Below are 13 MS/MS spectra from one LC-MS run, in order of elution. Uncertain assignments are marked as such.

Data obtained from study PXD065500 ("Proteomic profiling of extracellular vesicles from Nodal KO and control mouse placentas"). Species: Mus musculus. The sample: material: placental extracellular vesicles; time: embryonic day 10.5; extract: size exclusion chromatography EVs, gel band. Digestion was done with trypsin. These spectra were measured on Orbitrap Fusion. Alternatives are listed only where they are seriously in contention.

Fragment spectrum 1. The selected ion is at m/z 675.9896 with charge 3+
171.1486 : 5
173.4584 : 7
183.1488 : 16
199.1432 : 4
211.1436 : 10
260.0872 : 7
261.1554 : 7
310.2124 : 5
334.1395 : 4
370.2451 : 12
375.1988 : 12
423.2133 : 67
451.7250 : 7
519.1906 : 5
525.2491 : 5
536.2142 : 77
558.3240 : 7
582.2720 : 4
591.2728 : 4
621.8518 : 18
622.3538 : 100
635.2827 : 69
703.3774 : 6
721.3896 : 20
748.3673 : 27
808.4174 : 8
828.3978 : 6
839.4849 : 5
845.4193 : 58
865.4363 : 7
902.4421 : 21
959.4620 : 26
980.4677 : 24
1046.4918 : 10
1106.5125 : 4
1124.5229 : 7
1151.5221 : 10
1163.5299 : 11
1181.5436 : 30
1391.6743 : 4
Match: KIQSTYSGDSGGPLVC[+58.0055]NNK
Assignment confidence: high
From protein: Granzyme F (Gzmf, P08883)
Residues: 195-213
Protein's organism: Mus musculus
Neutral mass: 2024.947 Da
Peaks accounted for:
171.1486 : 5 = unknown
173.4584 : 7 = unknown
183.1488 : 16 = internal PL-CO
199.1432 : 4 = unknown
211.1436 : 10 = internal PL
260.0872 : 7 = internal SGD
261.1554 : 7 = y2
310.2124 : 5 = internal PLV
334.1395 : 4 = unknown
370.2451 : 12 = b3
375.1988 : 12 = y3
423.2133 : 67 = y7++
451.7250 : 7 = y8++
519.1906 : 5 = y4-NH3
525.2491 : 5 = b10-H2O++
536.2142 : 77 = y4
558.3240 : 7 = b5
582.2720 : 4 = b12-H2O++
591.2728 : 4 = b12++
621.8518 : 18 = unknown
622.3538 : 100 = unknown
635.2827 : 69 = y5
703.3774 : 6 = b6-H2O
721.3896 : 20 = b6
748.3673 : 27 = y6
808.4174 : 8 = b7
828.3978 : 6 = y7-NH3
839.4849 : 5 = unknown
845.4193 : 58 = y7
865.4363 : 7 = b8
902.4421 : 21 = y8
959.4620 : 26 = y9
980.4677 : 24 = b9
1046.4918 : 10 = y10
1106.5125 : 4 = b11-H2O
1124.5229 : 7 = b11
1151.5221 : 10 = unknown
1163.5299 : 11 = b12-H2O
1181.5436 : 30 = b12
1391.6743 : 4 = b14

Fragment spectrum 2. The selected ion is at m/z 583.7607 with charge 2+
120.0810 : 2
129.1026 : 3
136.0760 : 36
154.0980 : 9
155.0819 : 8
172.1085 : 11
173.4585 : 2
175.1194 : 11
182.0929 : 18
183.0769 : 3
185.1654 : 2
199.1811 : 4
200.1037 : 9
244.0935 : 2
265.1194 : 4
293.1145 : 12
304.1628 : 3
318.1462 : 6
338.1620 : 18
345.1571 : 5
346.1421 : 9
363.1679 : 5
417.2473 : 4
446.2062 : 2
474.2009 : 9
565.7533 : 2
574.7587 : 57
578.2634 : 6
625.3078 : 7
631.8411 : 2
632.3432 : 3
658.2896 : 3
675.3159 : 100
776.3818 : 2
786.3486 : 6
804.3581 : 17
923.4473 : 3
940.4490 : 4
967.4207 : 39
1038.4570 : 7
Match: QAYEPC[+58.0055]LER
Assignment confidence: high
From protein: Unconventional myosin-Ib (Myo1b, P46735)
Residues: 636-644
Protein's organism: Mus musculus
Neutral mass: 1165.507 Da
Peaks accounted for:
120.0810 : 2 = unknown
129.1026 : 3 = unknown
136.0760 : 36 = imm. Y
154.0980 : 9 = unknown
155.0819 : 8 = unknown
172.1085 : 11 = a2
173.4585 : 2 = unknown
175.1194 : 11 = y1
182.0929 : 18 = b2-H2O
183.0769 : 3 = b2-NH3
185.1654 : 2 = unknown
199.1811 : 4 = unknown
200.1037 : 9 = b2
244.0935 : 2 = unknown
265.1194 : 4 = internal YE-CO
293.1145 : 12 = internal YE
304.1628 : 3 = y2
318.1462 : 6 = unknown
338.1620 : 18 = y5++
345.1571 : 5 = b3-H2O
346.1421 : 9 = b3-NH3
363.1679 : 5 = b3
417.2473 : 4 = y3
446.2062 : 2 = unknown
474.2009 : 9 = b4-H2O
565.7533 : 2 = unknown
574.7587 : 57 = parent-H2O++
578.2634 : 6 = y4
625.3078 : 7 = unknown
631.8411 : 2 = unknown
632.3432 : 3 = unknown
658.2896 : 3 = y5-NH3
675.3159 : 100 = y5
776.3818 : 2 = unknown
786.3486 : 6 = y6-H2O
804.3581 : 17 = y6
923.4473 : 3 = unknown
940.4490 : 4 = unknown
967.4207 : 39 = y7
1038.4570 : 7 = y8

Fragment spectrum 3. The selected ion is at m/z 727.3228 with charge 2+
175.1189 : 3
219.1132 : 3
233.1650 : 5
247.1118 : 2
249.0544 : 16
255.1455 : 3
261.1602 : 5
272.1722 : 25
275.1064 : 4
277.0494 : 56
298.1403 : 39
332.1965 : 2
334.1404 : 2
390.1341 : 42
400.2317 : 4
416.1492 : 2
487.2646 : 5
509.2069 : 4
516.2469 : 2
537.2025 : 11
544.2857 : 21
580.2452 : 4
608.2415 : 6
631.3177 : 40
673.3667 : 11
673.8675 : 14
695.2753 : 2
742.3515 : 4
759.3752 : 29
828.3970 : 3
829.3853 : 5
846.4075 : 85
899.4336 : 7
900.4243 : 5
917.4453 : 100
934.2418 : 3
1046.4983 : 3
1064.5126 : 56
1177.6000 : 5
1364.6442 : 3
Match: DC[+58.0055]LFASQSGSQPR
Assignment confidence: high
From protein: Alpha-mannosidase 2 (Man2a1, P27046)
Residues: 114-126
Protein's organism: Mus musculus
Neutral mass: 1452.631 Da
Peaks accounted for:
175.1189 : 3 = y1
219.1132 : 3 = internal FA
233.1650 : 5 = internal LF-CO
247.1118 : 2 = internal C[+58.0055]L-CO
249.0544 : 16 = a2
255.1455 : 3 = y2-NH3
261.1602 : 5 = internal LF
272.1722 : 25 = y2
275.1064 : 4 = internal C[+58.0055]L
277.0494 : 56 = b2
298.1403 : 39 = unknown
332.1965 : 2 = internal LFA
334.1404 : 2 = unknown
390.1341 : 42 = b3
400.2317 : 4 = y3
416.1492 : 2 = unknown
487.2646 : 5 = y4
509.2069 : 4 = a4
516.2469 : 2 = unknown
537.2025 : 11 = b4
544.2857 : 21 = y5
580.2452 : 4 = a5
608.2415 : 6 = b5
631.3177 : 40 = y6
673.3667 : 11 = unknown
673.8675 : 14 = unknown
695.2753 : 2 = b6
742.3515 : 4 = y7-NH3
759.3752 : 29 = y7
828.3970 : 3 = y8-H2O
829.3853 : 5 = y8-NH3
846.4075 : 85 = y8
899.4336 : 7 = y9-H2O
900.4243 : 5 = y9-NH3
917.4453 : 100 = y9
934.2418 : 3 = unknown
1046.4983 : 3 = y10-H2O
1064.5126 : 56 = y10
1177.6000 : 5 = y11
1364.6442 : 3 = unknown

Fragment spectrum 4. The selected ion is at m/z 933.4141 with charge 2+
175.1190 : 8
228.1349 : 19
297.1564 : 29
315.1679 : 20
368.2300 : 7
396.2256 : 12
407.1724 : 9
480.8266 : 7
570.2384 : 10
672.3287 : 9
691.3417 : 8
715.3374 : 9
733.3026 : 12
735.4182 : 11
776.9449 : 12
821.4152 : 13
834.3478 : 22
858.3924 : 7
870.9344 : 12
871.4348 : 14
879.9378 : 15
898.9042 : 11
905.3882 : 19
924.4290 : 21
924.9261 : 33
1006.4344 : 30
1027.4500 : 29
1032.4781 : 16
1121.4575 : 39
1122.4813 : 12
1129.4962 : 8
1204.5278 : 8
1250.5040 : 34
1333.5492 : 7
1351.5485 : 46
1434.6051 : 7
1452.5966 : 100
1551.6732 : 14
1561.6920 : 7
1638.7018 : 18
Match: LNSVTTEDTATYYC[+58.0055]AR
Assignment confidence: high
Neutral mass: 1864.814 Da
Peaks accounted for:
175.1190 : 8 = y1
228.1349 : 19 = b2
297.1564 : 29 = b3-H2O
315.1679 : 20 = b3
368.2300 : 7 = unknown
396.2256 : 12 = b4-H2O
407.1724 : 9 = y3
480.8266 : 7 = unknown
570.2384 : 10 = y4
672.3287 : 9 = unknown
691.3417 : 8 = unknown
715.3374 : 9 = unknown
733.3026 : 12 = y5
735.4182 : 11 = unknown
776.9449 : 12 = unknown
821.4152 : 13 = unknown
834.3478 : 22 = y6
858.3924 : 7 = unknown
870.9344 : 12 = unknown
871.4348 : 14 = unknown
879.9378 : 15 = unknown
898.9042 : 11 = unknown
905.3882 : 19 = y7
924.4290 : 21 = parent-H2O++
924.9261 : 33 = parent-H2O++ iso1
1006.4344 : 30 = y8
1027.4500 : 29 = unknown
1032.4781 : 16 = b10
1121.4575 : 39 = y9
1122.4813 : 12 = unknown
1129.4962 : 8 = unknown
1204.5278 : 8 = unknown
1250.5040 : 34 = y10
1333.5492 : 7 = y11-H2O
1351.5485 : 46 = y11
1434.6051 : 7 = y12-H2O
1452.5966 : 100 = y12
1551.6732 : 14 = y13
1561.6920 : 7 = unknown
1638.7018 : 18 = y14

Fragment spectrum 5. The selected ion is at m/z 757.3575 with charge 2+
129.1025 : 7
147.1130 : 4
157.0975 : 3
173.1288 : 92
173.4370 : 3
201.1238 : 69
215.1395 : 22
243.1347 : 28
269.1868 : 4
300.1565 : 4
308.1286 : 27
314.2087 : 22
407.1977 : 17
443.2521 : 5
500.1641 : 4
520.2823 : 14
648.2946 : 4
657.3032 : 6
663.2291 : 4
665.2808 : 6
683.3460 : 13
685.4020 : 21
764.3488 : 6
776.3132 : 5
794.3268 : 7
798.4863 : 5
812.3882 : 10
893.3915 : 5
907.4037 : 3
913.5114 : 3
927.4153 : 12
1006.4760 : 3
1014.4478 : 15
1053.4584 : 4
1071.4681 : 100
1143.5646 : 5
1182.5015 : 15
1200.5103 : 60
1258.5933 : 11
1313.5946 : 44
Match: SILEGSDEYLVC[+58.0055]K
Assignment confidence: high
Neutral mass: 1512.700 Da
Peaks accounted for:
129.1025 : 7 = y1-H2O
147.1130 : 4 = y1
157.0975 : 3 = unknown
173.1288 : 92 = a2
173.4370 : 3 = unknown
201.1238 : 69 = b2
215.1395 : 22 = internal LE-CO
243.1347 : 28 = internal LE
269.1868 : 4 = unknown
300.1565 : 4 = internal LEG
308.1286 : 27 = y2
314.2087 : 22 = b3
407.1977 : 17 = y3
443.2521 : 5 = b4
500.1641 : 4 = unknown
520.2823 : 14 = y4
648.2946 : 4 = y11-H2O++
657.3032 : 6 = y11++
663.2291 : 4 = unknown
665.2808 : 6 = unknown
683.3460 : 13 = y5
685.4020 : 21 = unknown
764.3488 : 6 = unknown
776.3132 : 5 = unknown
794.3268 : 7 = unknown
798.4863 : 5 = unknown
812.3882 : 10 = y6
893.3915 : 5 = unknown
907.4037 : 3 = unknown
913.5114 : 3 = unknown
927.4153 : 12 = y7
1006.4760 : 3 = unknown
1014.4478 : 15 = y8
1053.4584 : 4 = y9-H2O
1071.4681 : 100 = y9
1143.5646 : 5 = unknown
1182.5015 : 15 = y10-H2O
1200.5103 : 60 = y10
1258.5933 : 11 = unknown
1313.5946 : 44 = y11

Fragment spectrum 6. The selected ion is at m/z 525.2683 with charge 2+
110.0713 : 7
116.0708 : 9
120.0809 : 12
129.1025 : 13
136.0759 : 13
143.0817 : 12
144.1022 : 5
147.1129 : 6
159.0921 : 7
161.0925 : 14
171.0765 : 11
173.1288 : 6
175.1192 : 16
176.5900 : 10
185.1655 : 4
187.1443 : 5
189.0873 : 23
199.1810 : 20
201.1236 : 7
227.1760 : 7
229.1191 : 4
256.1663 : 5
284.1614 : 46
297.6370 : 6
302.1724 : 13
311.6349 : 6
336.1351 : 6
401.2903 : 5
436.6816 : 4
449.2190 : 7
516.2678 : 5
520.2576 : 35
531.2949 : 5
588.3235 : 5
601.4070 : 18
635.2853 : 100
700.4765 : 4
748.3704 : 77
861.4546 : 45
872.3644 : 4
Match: STLIDALC[+58.0055]R
Assignment confidence: high
From protein: Tripeptidyl-peptidase 2 (Tpp2, Q64514)
Residues: 1131-1139
Protein's organism: Mus musculus
Neutral mass: 1048.522 Da
Peaks accounted for:
110.0713 : 7 = unknown
116.0708 : 9 = unknown
120.0809 : 12 = unknown
129.1025 : 13 = unknown
136.0759 : 13 = unknown
143.0817 : 12 = unknown
144.1022 : 5 = unknown
147.1129 : 6 = unknown
159.0921 : 7 = unknown
161.0925 : 14 = a2
171.0765 : 11 = b2-H2O
173.1288 : 6 = unknown
175.1192 : 16 = y1
176.5900 : 10 = unknown
185.1655 : 4 = unknown
187.1443 : 5 = unknown
189.0873 : 23 = b2
199.1810 : 20 = internal LI-CO
201.1236 : 7 = internal ID-CO
227.1760 : 7 = internal LI
229.1191 : 4 = internal ID
256.1663 : 5 = unknown
284.1614 : 46 = b3-H2O
297.6370 : 6 = unknown
302.1724 : 13 = b3
311.6349 : 6 = unknown
336.1351 : 6 = y2
401.2903 : 5 = unknown
436.6816 : 4 = unknown
449.2190 : 7 = y3
516.2678 : 5 = parent-H2O++
520.2576 : 35 = y4
531.2949 : 5 = unknown
588.3235 : 5 = unknown
601.4070 : 18 = unknown
635.2853 : 100 = y5
700.4765 : 4 = unknown
748.3704 : 77 = y6
861.4546 : 45 = y7
872.3644 : 4 = unknown

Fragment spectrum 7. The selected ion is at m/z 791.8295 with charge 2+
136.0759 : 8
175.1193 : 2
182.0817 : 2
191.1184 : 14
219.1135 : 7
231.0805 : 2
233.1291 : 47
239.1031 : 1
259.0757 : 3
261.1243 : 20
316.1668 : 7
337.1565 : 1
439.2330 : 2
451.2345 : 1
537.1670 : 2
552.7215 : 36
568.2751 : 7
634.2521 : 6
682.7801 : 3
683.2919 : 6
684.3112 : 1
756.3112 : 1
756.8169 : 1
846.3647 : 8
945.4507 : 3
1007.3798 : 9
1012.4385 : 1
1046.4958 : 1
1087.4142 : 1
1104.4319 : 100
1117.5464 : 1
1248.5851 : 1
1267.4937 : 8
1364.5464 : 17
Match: AFPYPC[+58.0055]YDEYTR
Assignment confidence: high
From protein: Granzyme A (Gzma, P11032)
Residues: 99-110
Protein's organism: Mus musculus
Neutral mass: 1581.644 Da
Peaks accounted for:
136.0759 : 8 = imm. Y
175.1193 : 2 = y1
182.0817 : 2 = unknown
191.1184 : 14 = a2
219.1135 : 7 = b2
231.0805 : 2 = internal PC[+58.0055]-CO
233.1291 : 47 = internal PY-CO
239.1031 : 1 = unknown
259.0757 : 3 = internal PC[+58.0055]
261.1243 : 20 = internal PY
316.1668 : 7 = b3
337.1565 : 1 = unknown
439.2330 : 2 = y3
451.2345 : 1 = unknown
537.1670 : 2 = internal PC[+58.0055]YD
552.7215 : 36 = y8++
568.2751 : 7 = y4
634.2521 : 6 = y9++
682.7801 : 3 = y10++
683.2919 : 6 = y5
684.3112 : 1 = unknown
756.3112 : 1 = y11++
756.8169 : 1 = y11++ iso1
846.3647 : 8 = y6
945.4507 : 3 = unknown
1007.3798 : 9 = y7
1012.4385 : 1 = unknown
1046.4958 : 1 = unknown
1087.4142 : 1 = y8-NH3
1104.4319 : 100 = y8
1117.5464 : 1 = unknown
1248.5851 : 1 = unknown
1267.4937 : 8 = y9
1364.5464 : 17 = y10

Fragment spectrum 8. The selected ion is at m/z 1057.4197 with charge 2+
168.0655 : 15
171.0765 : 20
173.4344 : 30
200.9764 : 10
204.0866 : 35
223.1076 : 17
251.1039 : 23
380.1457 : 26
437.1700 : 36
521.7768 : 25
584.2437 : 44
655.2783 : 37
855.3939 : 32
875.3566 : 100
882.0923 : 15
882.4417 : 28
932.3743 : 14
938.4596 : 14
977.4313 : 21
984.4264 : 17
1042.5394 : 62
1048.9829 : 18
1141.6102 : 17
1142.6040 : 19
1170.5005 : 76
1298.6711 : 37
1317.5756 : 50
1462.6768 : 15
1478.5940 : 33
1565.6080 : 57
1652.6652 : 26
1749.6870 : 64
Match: YSNPSSC[+58.0055]FGEESLAFC[+58.0055]EK
Assignment confidence: high
From protein: Alpha-2-macroglobulin-P (A2m, Q6GQT1)
Residues: 278-295
Protein's organism: Mus musculus
Neutral mass: 2112.825 Da
Peaks accounted for:
168.0655 : 15 = unknown
171.0765 : 20 = unknown
173.4344 : 30 = unknown
200.9764 : 10 = unknown
204.0866 : 35 = unknown
223.1076 : 17 = a2
251.1039 : 23 = b2
380.1457 : 26 = unknown
437.1700 : 36 = y3
521.7768 : 25 = unknown
584.2437 : 44 = y4
655.2783 : 37 = y5
855.3939 : 32 = y7
875.3566 : 100 = y15++
882.0923 : 15 = unknown
882.4417 : 28 = unknown
932.3743 : 14 = y16++
938.4596 : 14 = unknown
977.4313 : 21 = unknown
984.4264 : 17 = y8
1042.5394 : 62 = unknown
1048.9829 : 18 = unknown
1141.6102 : 17 = unknown
1142.6040 : 19 = unknown
1170.5005 : 76 = y10
1298.6711 : 37 = unknown
1317.5756 : 50 = y11
1462.6768 : 15 = unknown
1478.5940 : 33 = y12
1565.6080 : 57 = y13
1652.6652 : 26 = y14
1749.6870 : 64 = y15

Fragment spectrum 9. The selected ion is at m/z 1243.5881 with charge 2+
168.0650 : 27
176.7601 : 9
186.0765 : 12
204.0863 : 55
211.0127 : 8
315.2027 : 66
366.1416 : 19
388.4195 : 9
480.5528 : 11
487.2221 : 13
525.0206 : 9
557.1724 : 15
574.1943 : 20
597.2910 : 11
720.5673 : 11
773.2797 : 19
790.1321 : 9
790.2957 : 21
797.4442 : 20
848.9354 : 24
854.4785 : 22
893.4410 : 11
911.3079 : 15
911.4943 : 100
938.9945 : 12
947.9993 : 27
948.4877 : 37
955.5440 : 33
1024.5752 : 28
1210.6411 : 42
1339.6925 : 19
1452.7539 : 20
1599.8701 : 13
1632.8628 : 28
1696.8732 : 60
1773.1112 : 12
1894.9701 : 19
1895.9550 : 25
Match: C[+58.0055]SATGNPTPM[+15.9949]LEWIGGPSGQLPAK
Assignment confidence: high
From protein: Basement membrane-specific heparan sulfate proteoglycan core protein (Hspg2, Q05793)
Residues: 1886-1909
Protein's organism: Mus musculus
Neutral mass: 2485.162 Da
Peaks accounted for:
168.0650 : 27 = unknown
176.7601 : 9 = unknown
186.0765 : 12 = unknown
204.0863 : 55 = unknown
211.0127 : 8 = unknown
315.2027 : 66 = y3
366.1416 : 19 = unknown
388.4195 : 9 = unknown
480.5528 : 11 = unknown
487.2221 : 13 = internal PM[+15.9949]LE
525.0206 : 9 = unknown
557.1724 : 15 = unknown
574.1943 : 20 = b6-H2O
597.2910 : 11 = unknown
720.5673 : 11 = unknown
773.2797 : 19 = b8-NH3
790.1321 : 9 = unknown
790.2957 : 21 = b8
797.4442 : 20 = y8
848.9354 : 24 = y16++
854.4785 : 22 = y9
893.4410 : 11 = unknown
911.3079 : 15 = unknown
911.4943 : 100 = y10
938.9945 : 12 = y18-H2O++
947.9993 : 27 = y18++
948.4877 : 37 = y18++ iso1
955.5440 : 33 = unknown
1024.5752 : 28 = y11
1210.6411 : 42 = y12
1339.6925 : 19 = y13
1452.7539 : 20 = y14
1599.8701 : 13 = unknown
1632.8628 : 28 = y16-CH4SO
1696.8732 : 60 = y16
1773.1112 : 12 = unknown
1894.9701 : 19 = y18
1895.9550 : 25 = y18 iso1

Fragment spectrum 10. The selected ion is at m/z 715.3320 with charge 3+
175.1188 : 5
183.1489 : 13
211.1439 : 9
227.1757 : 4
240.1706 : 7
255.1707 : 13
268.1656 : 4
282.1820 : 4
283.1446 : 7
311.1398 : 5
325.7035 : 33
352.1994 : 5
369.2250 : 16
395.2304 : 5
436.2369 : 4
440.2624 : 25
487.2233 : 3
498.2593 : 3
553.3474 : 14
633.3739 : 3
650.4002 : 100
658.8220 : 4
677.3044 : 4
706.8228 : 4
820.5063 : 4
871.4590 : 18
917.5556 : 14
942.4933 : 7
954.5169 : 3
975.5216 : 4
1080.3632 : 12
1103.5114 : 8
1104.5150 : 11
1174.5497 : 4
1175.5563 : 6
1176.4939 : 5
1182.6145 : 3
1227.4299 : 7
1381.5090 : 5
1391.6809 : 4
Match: YFSYDC[+58.0055]GADFPGIPLAPPR
Assignment confidence: high
From protein: Laminin subunit beta-2 (Lamb2, Q61292)
Residues: 180-198
Protein's organism: Mus musculus
Neutral mass: 2142.974 Da
Peaks accounted for:
175.1188 : 5 = y1
183.1489 : 13 = internal IP-CO
211.1439 : 9 = internal IP
227.1757 : 4 = unknown
240.1706 : 7 = unknown
255.1707 : 13 = unknown
268.1656 : 4 = internal PGI
282.1820 : 4 = internal PLA
283.1446 : 7 = a2
311.1398 : 5 = b2
325.7035 : 33 = y6++
352.1994 : 5 = y3-NH3
369.2250 : 16 = y3
395.2304 : 5 = unknown
436.2369 : 4 = unknown
440.2624 : 25 = y4
487.2233 : 3 = unknown
498.2593 : 3 = unknown
553.3474 : 14 = y5
633.3739 : 3 = y6-NH3
650.4002 : 100 = y6
658.8220 : 4 = unknown
677.3044 : 4 = unknown
706.8228 : 4 = unknown
820.5063 : 4 = y8
871.4590 : 18 = unknown
917.5556 : 14 = y9
942.4933 : 7 = unknown
954.5169 : 3 = unknown
975.5216 : 4 = unknown
1080.3632 : 12 = b9
1103.5114 : 8 = unknown
1104.5150 : 11 = unknown
1174.5497 : 4 = unknown
1175.5563 : 6 = unknown
1176.4939 : 5 = unknown
1182.6145 : 3 = unknown
1227.4299 : 7 = b10
1381.5090 : 5 = b12
1391.6809 : 4 = unknown

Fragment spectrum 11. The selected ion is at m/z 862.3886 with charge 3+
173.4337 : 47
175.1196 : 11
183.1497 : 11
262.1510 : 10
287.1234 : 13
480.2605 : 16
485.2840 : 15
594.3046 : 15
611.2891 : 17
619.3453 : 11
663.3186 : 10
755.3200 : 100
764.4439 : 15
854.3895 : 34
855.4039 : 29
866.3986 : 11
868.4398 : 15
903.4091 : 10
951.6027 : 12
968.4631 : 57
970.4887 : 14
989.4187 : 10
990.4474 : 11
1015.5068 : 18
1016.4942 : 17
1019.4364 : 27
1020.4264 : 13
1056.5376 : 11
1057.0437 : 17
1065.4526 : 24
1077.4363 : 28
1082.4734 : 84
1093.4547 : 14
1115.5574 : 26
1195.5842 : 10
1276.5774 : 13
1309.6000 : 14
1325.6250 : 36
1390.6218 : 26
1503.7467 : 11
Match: KFSTM[+15.9949]PFLFC[+58.0055]NINNVC[+58.0055]NFASR
Assignment confidence: high
From protein: Collagen alpha-1(IV) chain (Col4a1, P02463)
Residues: 1496-1516
Protein's organism: Mus musculus
Neutral mass: 2584.144 Da
Peaks accounted for:
173.4337 : 47 = unknown
175.1196 : 11 = y1
183.1497 : 11 = unknown
262.1510 : 10 = y2
287.1234 : 13 = unknown
480.2605 : 16 = y4
485.2840 : 15 = unknown
594.3046 : 15 = y5
611.2891 : 17 = b5
619.3453 : 11 = unknown
663.3186 : 10 = unknown
755.3200 : 100 = y6
764.4439 : 15 = unknown
854.3895 : 34 = y7
855.4039 : 29 = b7
866.3986 : 11 = b14++
868.4398 : 15 = unknown
903.4091 : 10 = unknown
951.6027 : 12 = unknown
968.4631 : 57 = unknown
970.4887 : 14 = unknown
989.4187 : 10 = unknown
990.4474 : 11 = unknown
1015.5068 : 18 = unknown
1016.4942 : 17 = unknown
1019.4364 : 27 = unknown
1020.4264 : 13 = unknown
1056.5376 : 11 = unknown
1057.0437 : 17 = unknown
1065.4526 : 24 = y9-NH3
1077.4363 : 28 = unknown
1082.4734 : 84 = y9
1093.4547 : 14 = unknown
1115.5574 : 26 = b9
1195.5842 : 10 = y10
1276.5774 : 13 = b10
1309.6000 : 14 = y11
1325.6250 : 36 = unknown
1390.6218 : 26 = b11
1503.7467 : 11 = unknown

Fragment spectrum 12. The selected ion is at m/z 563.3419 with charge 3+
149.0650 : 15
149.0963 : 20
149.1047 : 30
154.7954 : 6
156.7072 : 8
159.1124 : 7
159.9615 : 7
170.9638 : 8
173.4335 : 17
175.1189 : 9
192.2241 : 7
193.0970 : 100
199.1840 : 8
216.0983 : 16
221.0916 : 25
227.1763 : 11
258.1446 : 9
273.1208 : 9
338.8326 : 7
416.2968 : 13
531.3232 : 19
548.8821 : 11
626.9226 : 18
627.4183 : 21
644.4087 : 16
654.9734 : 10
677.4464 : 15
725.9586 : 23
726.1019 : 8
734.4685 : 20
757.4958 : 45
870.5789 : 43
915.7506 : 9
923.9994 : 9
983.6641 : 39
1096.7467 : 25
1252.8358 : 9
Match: GYNTGVILLLLDKLR
Assignment confidence: very high
PTMs: none
Calculated mass: 1687.0032 Da
Mass error: +0.4 ppm
From protein: Xylosyl- and glucuronyltransferase LARGE1 (Large1, Q9Z1M7)
Residues: 294-308
Protein's organism: Mus musculus
Neutral mass: 1687.004 Da
Peaks accounted for:
149.0650 : 15 = unknown
149.0963 : 20 = unknown
149.1047 : 30 = unknown
154.7954 : 6 = unknown
156.7072 : 8 = unknown
159.1124 : 7 = unknown
159.9615 : 7 = unknown
170.9638 : 8 = unknown
173.4335 : 17 = unknown
175.1189 : 9 = y1
192.2241 : 7 = unknown
193.0970 : 100 = a2
199.1840 : 8 = internal IL-CO
216.0983 : 16 = internal NT
221.0916 : 25 = b2
227.1763 : 11 = internal IL
258.1446 : 9 = internal TGV
273.1208 : 9 = internal NTG
338.8326 : 7 = unknown
416.2968 : 13 = y3
531.3232 : 19 = y4
548.8821 : 11 = y9++
626.9226 : 18 = y11++
627.4183 : 21 = y11++ iso1
644.4087 : 16 = y5
654.9734 : 10 = unknown
677.4464 : 15 = y12++
725.9586 : 23 = y13-NH3++
726.1019 : 8 = unknown
734.4685 : 20 = y13++
757.4958 : 45 = y6
870.5789 : 43 = y7
915.7506 : 9 = unknown
923.9994 : 9 = unknown
983.6641 : 39 = y8
1096.7467 : 25 = y9
1252.8358 : 9 = y11

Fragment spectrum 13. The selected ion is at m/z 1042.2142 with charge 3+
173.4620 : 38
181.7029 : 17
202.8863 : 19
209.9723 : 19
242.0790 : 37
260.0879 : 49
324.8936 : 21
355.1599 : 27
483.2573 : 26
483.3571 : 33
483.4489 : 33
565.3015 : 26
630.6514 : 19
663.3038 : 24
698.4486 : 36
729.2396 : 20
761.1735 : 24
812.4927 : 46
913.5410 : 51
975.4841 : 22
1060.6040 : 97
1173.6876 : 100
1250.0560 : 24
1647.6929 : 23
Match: DGSIPLPAEILAGGC[+58.0055]AGGSQVIFTNPLEIVK
Assignment confidence: low
Neutral mass: 3123.621 Da
Peaks accounted for:
173.4620 : 38 = unknown
181.7029 : 17 = unknown
202.8863 : 19 = unknown
209.9723 : 19 = unknown
242.0790 : 37 = b3-H2O
260.0879 : 49 = b3
324.8936 : 21 = unknown
355.1599 : 27 = b4-H2O
483.2573 : 26 = unknown
483.3571 : 33 = unknown
483.4489 : 33 = unknown
565.3015 : 26 = b6-H2O
630.6514 : 19 = unknown
663.3038 : 24 = unknown
698.4486 : 36 = y6
729.2396 : 20 = unknown
761.1735 : 24 = unknown
812.4927 : 46 = y7
913.5410 : 51 = y8
975.4841 : 22 = unknown
1060.6040 : 97 = y9
1173.6876 : 100 = y10
1250.0560 : 24 = unknown
1647.6929 : 23 = unknown